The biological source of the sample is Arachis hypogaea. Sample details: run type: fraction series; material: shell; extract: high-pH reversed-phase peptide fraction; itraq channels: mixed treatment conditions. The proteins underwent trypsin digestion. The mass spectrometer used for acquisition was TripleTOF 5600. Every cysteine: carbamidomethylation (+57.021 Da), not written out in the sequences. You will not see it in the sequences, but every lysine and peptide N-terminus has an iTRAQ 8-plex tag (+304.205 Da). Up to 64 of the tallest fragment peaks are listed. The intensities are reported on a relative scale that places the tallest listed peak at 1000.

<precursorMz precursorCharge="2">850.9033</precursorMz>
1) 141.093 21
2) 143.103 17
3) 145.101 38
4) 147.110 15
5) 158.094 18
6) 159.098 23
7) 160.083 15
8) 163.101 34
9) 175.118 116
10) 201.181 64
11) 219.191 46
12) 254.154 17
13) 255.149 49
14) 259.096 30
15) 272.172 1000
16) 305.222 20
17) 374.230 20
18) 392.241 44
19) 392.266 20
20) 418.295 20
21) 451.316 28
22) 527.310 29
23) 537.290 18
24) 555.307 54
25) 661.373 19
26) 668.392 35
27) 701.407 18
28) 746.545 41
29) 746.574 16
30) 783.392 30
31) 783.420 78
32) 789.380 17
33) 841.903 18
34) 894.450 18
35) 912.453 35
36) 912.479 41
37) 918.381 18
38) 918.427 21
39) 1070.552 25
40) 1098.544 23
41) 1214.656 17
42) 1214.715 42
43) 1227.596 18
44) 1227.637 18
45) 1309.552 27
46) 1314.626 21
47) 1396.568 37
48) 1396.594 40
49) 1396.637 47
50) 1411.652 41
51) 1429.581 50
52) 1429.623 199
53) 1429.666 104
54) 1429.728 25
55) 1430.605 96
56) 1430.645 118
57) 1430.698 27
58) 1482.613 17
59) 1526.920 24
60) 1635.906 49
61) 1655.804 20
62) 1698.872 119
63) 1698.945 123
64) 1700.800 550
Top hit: SYLDEWESDPR (prob. 99%)
PTMs: only the fixed ones; Calculated mass: 1699.7996 Da; Order taken from the database: none
Matched peaks: 272.172 is y2, 1700.800 is prec, 1429.623 is b9, 175.118 is y1, 783.420 is b4, 555.307 is b2, 255.149 is y2-NH3, 392.241 is b1, 1411.652 is b9-H2O, 668.392 is b3, 912.453 is b5, 527.310 is a2, 1309.552 is y10, 1098.544 is b6, 1314.626 is b8, 1227.596 is b7, 918.381 is y7, 537.290 is b2-H2O, 158.094 is y1-NH3, 841.903 is prec-H2O++, 894.450 is b5-H2O